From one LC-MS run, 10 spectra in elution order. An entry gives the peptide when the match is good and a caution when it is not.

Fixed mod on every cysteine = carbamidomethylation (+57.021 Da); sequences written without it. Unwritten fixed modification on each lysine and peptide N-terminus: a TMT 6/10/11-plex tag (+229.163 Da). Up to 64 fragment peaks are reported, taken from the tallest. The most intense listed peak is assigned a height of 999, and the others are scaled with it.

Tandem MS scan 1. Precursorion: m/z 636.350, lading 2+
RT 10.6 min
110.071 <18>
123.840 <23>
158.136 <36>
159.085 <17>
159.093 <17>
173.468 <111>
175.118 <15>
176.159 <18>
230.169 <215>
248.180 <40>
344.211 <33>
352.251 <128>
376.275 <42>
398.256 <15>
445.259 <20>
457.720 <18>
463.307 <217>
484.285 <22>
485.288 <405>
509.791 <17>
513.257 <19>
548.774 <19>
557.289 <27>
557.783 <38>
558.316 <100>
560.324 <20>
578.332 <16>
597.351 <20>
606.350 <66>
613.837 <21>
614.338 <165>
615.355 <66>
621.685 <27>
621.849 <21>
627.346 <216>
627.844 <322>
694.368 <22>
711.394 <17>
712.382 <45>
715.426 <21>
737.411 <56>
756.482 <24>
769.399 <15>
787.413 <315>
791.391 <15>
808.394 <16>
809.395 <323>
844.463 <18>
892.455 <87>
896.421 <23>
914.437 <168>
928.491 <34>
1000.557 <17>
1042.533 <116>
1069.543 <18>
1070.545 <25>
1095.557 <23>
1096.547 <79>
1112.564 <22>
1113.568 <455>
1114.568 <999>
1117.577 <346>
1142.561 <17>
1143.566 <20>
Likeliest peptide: unidentified

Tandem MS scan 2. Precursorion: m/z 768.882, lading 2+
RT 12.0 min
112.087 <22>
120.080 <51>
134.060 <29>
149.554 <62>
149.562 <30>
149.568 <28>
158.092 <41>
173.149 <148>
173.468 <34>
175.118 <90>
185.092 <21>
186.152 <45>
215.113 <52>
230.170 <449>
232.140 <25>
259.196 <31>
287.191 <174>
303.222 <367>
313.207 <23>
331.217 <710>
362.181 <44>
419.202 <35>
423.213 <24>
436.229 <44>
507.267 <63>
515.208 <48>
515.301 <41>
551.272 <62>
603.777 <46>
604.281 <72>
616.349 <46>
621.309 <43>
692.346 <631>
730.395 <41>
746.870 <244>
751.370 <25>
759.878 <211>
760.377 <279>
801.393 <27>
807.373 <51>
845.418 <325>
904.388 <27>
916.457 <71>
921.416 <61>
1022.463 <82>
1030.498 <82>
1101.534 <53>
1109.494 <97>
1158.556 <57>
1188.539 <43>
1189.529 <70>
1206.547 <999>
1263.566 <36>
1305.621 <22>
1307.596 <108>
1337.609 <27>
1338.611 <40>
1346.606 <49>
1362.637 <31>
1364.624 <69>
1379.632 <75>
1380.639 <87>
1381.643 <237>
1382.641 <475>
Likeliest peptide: TPSTNDANAGFGR - very high, 99%
Monoisotopic mass: 1535.7531 Da
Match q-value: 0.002
Order not fixed by the main ion series: none
Fragment ions: imm(R-NH3) at 112.087, imm(F) at 120.080, y1-NH3 at 158.092, y1 at 175.118, internal PS at 185.092, y2-NH3 at 215.113, tag ion at 230.170, y2 at 232.140, a1 at 303.222, b1 at 331.217, y3-NH3 at 362.181, y4-NH3 at 419.202, y4 at 436.229, y5 at 507.267, internal PSTND at 515.208, b3 at 515.301, y12^2 at 603.777, y6-NH3 at 604.281, b4 at 616.349, y6 at 621.309, y7 at 692.346, b5 at 730.395, prec-H2O^2 at 759.878, prec-H2O^2 13C at 760.377, y8 at 807.373, b6 at 845.418, y9-NH3 at 904.388, b7 at 916.457, y9 at 921.416, y10 at 1022.463, b8 at 1030.498, b9 at 1101.534, y11 at 1109.494, b10 at 1158.556, y12-H2O at 1188.539, y12-NH3 at 1189.529, y12 at 1206.547, b11 at 1305.621, b12 at 1362.637

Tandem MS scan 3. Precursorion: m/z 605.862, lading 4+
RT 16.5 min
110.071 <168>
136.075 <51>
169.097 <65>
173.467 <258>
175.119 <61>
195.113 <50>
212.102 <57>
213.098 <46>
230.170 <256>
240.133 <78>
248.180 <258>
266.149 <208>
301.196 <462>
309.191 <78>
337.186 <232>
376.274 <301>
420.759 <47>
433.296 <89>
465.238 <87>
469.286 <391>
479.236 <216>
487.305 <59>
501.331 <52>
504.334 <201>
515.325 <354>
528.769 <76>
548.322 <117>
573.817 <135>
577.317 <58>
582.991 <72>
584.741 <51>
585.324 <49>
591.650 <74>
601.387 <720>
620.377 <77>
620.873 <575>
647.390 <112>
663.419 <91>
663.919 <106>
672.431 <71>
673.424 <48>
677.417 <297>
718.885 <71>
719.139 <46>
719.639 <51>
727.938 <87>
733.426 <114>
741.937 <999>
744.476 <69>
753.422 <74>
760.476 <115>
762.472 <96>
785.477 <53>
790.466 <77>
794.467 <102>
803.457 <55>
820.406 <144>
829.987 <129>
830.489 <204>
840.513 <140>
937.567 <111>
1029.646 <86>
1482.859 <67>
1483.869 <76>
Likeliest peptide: LKQSNPNLEPPAAPQK with an M+1 precursor - very high, 99%
Monoisotopic mass: 2418.4203 Da
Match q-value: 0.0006
Order not fixed by the main ion series: L1-N5, P6-N7, P11-A13
Fragment ions: internal PA at 169.097, internal PP at 195.113, internal NP at 212.102, tag ion at 230.170, internal PAA at 240.133, internal PPA at 266.149, y3^2 at 301.196, internal PPAA at 337.186, y1 at 376.274, y6^2 at 420.759, y7^2 at 469.286, y2-NH3 at 487.305, y2 at 504.334, b5^2 at 515.325, y3 at 601.387, b7^2 at 620.873, b8^2 at 677.417, b9-NH3^2 at 733.426, b9^2 at 741.937, b10^2 at 790.466, b11-H2O^2 at 829.987, b11-H2O^2 13C at 830.489, y6 at 840.513, y7 at 937.567, b5 at 1029.646, b9 at 1482.859, b9 13C at 1483.869

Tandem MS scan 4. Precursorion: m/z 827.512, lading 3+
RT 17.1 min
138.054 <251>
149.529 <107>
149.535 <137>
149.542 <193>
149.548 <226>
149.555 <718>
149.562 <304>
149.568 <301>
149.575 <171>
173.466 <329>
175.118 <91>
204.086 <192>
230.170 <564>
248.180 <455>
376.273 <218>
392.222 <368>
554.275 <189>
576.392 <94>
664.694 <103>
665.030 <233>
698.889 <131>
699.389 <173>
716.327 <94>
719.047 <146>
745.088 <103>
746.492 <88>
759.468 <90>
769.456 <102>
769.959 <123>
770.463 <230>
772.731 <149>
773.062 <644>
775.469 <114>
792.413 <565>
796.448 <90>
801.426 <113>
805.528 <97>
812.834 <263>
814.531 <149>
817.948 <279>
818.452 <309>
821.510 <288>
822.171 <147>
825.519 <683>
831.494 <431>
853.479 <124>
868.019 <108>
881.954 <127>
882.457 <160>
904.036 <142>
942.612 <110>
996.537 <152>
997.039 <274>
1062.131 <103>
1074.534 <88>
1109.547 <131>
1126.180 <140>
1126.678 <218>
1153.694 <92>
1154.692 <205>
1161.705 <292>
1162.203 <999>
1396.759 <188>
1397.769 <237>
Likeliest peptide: KEDGTGLKPVAVVTK plus a sodium ion in place of a proton (+21.982 Da), site not determined - low, 40%
Fragment ions: tag ion at 230.170, y1 at 376.273, y3 at 576.392, y5 at 746.492, b8^2 at 769.959, y12-H2O^2 at 805.528, y12^2 at 814.531, prec-H2O^3 at 821.510, b3 at 853.479, b10^2 at 868.019, y7 at 942.612

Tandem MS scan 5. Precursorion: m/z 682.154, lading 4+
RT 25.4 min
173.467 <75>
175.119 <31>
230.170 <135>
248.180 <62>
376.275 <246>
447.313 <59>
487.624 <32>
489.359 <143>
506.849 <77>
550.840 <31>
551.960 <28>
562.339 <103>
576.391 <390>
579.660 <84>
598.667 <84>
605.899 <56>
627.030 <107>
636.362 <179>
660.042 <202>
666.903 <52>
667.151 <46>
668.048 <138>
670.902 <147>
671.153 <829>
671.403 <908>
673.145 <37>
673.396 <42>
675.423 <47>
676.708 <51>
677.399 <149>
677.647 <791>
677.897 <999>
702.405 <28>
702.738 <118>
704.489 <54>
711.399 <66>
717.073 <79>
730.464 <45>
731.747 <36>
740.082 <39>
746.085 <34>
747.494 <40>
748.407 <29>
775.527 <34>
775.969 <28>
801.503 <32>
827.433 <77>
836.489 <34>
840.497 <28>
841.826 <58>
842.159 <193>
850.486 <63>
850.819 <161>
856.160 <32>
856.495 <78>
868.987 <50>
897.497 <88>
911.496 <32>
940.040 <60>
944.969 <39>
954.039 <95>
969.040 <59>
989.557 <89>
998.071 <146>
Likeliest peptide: AQLLKPTPQDEQELLDAK with an M+1 precursor - high, 85%
Monoisotopic mass: 2723.5678 Da
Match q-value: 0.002
Order not fixed by the main ion series: A1-K5, P6-T7, P8-D10, Q12-E13
Fragment ions: tag ion at 230.170, y1 at 376.275, y2 at 447.313, b5^2 at 506.849, y3 at 562.339, b7^2 at 605.899, y4 at 675.423, prec-H2O^4 at 677.399, prec-NH3^4 at 677.647, prec-NH3^4 13C at 677.897, b10^2 at 775.969, b11^2 at 840.497, b13^2 at 969.040

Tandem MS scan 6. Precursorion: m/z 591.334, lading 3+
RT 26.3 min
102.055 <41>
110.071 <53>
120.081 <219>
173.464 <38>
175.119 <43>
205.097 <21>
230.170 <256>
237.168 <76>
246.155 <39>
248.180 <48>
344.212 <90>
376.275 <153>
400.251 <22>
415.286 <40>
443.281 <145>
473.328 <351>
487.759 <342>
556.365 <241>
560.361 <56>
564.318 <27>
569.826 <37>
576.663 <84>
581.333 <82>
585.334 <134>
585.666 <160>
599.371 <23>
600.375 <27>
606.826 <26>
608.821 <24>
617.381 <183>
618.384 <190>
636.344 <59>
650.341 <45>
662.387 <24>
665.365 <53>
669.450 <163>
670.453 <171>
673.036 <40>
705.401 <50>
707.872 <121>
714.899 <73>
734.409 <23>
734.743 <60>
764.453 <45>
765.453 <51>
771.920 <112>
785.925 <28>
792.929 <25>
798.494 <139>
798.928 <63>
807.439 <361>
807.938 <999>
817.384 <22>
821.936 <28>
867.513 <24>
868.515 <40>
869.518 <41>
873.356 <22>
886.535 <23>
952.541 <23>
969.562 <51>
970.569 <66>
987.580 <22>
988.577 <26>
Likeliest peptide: no peptide assigned

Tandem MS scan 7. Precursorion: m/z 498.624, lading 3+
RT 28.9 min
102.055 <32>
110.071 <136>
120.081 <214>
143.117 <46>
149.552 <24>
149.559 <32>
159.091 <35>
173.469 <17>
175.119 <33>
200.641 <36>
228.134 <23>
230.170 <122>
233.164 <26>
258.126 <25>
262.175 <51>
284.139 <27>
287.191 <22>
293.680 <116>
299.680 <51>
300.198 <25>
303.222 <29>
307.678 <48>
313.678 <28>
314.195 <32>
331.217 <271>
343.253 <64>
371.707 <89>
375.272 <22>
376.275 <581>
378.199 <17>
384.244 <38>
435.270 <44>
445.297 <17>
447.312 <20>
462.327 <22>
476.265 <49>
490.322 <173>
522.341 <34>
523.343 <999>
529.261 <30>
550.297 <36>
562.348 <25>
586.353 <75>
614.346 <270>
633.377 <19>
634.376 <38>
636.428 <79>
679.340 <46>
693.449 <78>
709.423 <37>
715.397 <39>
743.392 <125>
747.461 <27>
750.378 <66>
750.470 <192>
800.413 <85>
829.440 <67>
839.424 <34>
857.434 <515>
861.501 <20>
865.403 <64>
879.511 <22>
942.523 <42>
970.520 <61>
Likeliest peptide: TPWEGGLFK with an M+1 precursor - very high, 99%
Monoisotopic mass: 1491.8491 Da
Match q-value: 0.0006
Order not fixed by the main ion series: P2-W3
Fragment ions: imm(E) at 102.055, imm(F) at 120.081, imm(W) at 159.091, internal GGL at 228.134, tag ion at 230.170, y2^2 at 262.175, internal PW at 284.139, a1 at 303.222, b1 at 331.217, y1 at 376.275, y2 at 523.343, a3 at 586.353, b3 at 614.346, y3 at 636.428, y4 at 693.449, a4 at 715.397, b4 at 743.392, y5 at 750.470, b5 at 800.413, a6 at 829.440, b6-H2O at 839.424, b6 at 857.434, y6-H2O at 861.501, y6 at 879.511, a7 at 942.523, b7 at 970.520

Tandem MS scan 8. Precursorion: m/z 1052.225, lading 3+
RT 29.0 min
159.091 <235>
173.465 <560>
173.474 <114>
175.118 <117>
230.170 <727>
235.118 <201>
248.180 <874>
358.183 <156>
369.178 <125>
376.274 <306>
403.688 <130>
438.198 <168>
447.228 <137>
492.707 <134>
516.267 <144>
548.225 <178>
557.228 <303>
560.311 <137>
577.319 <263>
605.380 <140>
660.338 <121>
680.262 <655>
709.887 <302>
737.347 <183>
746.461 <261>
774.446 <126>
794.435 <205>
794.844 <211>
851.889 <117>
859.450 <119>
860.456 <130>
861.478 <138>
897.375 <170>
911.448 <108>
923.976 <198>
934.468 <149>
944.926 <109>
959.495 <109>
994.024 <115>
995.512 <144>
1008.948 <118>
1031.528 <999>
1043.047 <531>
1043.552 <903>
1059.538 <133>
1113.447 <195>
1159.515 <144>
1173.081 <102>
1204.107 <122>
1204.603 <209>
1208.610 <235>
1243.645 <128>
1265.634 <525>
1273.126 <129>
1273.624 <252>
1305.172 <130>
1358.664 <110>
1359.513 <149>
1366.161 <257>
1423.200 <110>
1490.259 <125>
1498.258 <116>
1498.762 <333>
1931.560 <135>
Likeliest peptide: TVDDCLQKPAMEAAGFVDLQEK with an M+2 precursor - high, 85%
Monoisotopic mass: 3151.6502 Da
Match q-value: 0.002
Order not fixed by the main ion series: T1-D4, C5-K8, P9-M11, A14-V17, L19-E21
Fragment ions: tag ion at 230.170, y1 at 376.274, b4 at 660.338, b8^2 at 709.887, y4 at 746.461, b11^2 at 859.450, y5 at 861.478, b12^2 at 923.976, b13^2 at 959.495, b18^2 at 1204.107, b18^2 13C at 1204.603

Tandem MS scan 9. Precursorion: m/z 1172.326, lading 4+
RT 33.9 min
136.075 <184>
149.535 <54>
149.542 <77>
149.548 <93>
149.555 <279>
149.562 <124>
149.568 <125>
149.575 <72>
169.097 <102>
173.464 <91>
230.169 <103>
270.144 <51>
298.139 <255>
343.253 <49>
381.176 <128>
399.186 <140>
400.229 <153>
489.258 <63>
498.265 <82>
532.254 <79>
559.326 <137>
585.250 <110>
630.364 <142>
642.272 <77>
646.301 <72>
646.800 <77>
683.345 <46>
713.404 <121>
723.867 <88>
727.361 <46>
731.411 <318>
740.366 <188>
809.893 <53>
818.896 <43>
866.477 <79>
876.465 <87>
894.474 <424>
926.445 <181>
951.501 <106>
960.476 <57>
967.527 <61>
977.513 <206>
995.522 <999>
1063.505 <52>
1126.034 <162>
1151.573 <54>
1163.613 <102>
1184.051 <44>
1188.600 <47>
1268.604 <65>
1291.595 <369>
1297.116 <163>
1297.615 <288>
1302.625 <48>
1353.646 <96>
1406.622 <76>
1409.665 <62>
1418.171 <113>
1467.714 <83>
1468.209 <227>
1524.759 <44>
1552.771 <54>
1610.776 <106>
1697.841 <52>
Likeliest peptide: ITDATYTPAETADGLVEIGGLDKWWDDPMHWGGPEGPAR with an M+3 precursor - very high, 99%
Monoisotopic mass: 4682.2793 Da
Order not fixed by the main ion series: T2-D3, P8-A9, E10-D13, G14-L15, G20-D22, K23-D26, P28-M29, G33-E35, G36-R39
Fragment ions: imm(Y) at 136.075, internal PA at 169.097, tag ion at 230.169, internal TPA at 270.144, internal PAE at 298.139, b1 at 343.253, internal PEGP at 381.176, internal TPAE at 399.186, y4 at 400.229, y10^2 at 532.254, b3 at 559.326, internal PAETAD at 585.250, b4 at 630.364, y12^2 at 646.301, y12^2 13C at 646.800, y7 at 683.345, b5-H2O at 713.404, b5 at 731.411, y8 at 740.366, a6 at 866.477, b6-H2O at 876.465, b6 at 894.474, y9 at 926.445, a7 at 967.527, b7-H2O at 977.513, b7 at 995.522, y10 at 1063.505, y17^2 at 1126.034, b9 at 1163.613, y20^2 at 1268.604, y12 at 1291.595, y21^2 at 1297.116, y21^2 13C at 1297.615, y22^2 at 1353.646, y13 at 1406.622, y23-NH3^2 at 1409.665, y23^2 at 1418.171, y24^2 at 1467.714, y24^2 13C at 1468.209, y26^2 at 1552.771

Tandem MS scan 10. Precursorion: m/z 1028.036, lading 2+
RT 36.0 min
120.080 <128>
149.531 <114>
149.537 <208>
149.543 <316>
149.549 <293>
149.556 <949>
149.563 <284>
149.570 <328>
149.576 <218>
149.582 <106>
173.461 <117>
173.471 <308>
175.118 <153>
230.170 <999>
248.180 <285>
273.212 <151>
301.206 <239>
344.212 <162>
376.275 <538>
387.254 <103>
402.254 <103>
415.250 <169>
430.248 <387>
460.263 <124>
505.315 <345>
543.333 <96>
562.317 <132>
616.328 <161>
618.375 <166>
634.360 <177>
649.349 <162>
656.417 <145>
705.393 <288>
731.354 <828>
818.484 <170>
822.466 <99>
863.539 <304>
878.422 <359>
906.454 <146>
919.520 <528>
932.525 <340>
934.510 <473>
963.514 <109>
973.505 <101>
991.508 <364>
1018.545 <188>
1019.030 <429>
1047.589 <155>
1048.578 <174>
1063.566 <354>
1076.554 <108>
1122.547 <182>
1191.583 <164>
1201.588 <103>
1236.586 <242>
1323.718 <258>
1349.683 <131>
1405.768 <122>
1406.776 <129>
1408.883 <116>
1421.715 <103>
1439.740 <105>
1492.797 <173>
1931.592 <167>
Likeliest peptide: AEWDFLMNLAEEK with an M+1 precursor - very high, 99%
Monoisotopic mass: 2053.0596 Da
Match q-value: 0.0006
Order not fixed by the main ion series: none
Fragment ions: imm(F) at 120.080, tag ion at 230.170, a1 at 273.212, b1 at 301.206, y1 at 376.275, a2 at 402.254, b2 at 430.248, y2 at 505.315, b3 at 616.328, y3 at 634.360, y4 at 705.393, b4 at 731.354, y5 at 818.484, b5 at 878.422, y6 at 932.525, a6 at 963.514, b6-H2O at 973.505, b6 at 991.508, prec-NH3^2 at 1019.030, y7 at 1063.566, b7 at 1122.547, b8 at 1236.586, y9 at 1323.718, b9 at 1349.683, y10-NH3 at 1421.715

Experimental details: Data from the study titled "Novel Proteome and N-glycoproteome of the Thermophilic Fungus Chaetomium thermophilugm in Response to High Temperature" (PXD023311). Biological source: Thermochaetoides thermophila. Experimental condition: strain: CGMCC 3.17990; material: mycelium; medium: CCM medium; time: 3 days growth; temperature: 30, 50 and 55 °C mixed in one TMT set; fraction: 16. The peptides result from digestion with trypsin. Instrument and fragmentation method: Q Exactive Plus, HCD.